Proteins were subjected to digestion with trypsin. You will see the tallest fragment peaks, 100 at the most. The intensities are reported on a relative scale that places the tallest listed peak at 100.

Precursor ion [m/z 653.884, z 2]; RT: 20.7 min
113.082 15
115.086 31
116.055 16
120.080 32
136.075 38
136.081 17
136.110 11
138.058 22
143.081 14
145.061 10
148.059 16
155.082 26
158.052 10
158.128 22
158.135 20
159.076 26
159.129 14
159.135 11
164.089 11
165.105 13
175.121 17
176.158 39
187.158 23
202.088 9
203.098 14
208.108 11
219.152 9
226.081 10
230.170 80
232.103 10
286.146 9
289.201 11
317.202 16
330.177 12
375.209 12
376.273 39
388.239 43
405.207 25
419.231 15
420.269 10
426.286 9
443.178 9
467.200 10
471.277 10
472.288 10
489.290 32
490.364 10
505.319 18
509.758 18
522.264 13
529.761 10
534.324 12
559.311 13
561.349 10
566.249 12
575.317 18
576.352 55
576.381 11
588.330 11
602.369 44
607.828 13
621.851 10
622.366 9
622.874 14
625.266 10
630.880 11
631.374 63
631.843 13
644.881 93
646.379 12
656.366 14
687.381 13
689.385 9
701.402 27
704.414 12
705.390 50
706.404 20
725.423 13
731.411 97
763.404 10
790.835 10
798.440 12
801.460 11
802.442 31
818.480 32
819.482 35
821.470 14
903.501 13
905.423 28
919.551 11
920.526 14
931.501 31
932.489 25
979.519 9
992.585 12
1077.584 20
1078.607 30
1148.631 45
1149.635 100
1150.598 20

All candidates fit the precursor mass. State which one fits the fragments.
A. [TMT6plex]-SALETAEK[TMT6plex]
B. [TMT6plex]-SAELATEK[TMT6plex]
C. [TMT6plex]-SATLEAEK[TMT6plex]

Choice C ([TMT6plex]-SATLEAEK[TMT6plex]). b and y ion matches: 8 for A, 7 for B and 12 for C.

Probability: 99%
Identified fragments:
| m/z | ion |
|---|---|
| 376.273 | y1 |
| 505.319 | y2 |
| 576.352 | y3 |
| 705.390 | y4 |
| 818.480 | y5 |
| 317.202 | b1 |
| 388.239 | b2 |
| 489.290 | b3 |
| 602.369 | b4 |
| 731.411 | b5 |
| 802.442 | b6 |
| 931.501 | b7 |
| 687.381 | y4-18 |
| 801.460 | y5-17 |
| 471.277 | b3-18 |
| 903.501 | a7 |
| 644.881 | precursor-18^2 |
| 230.170 | intact tag |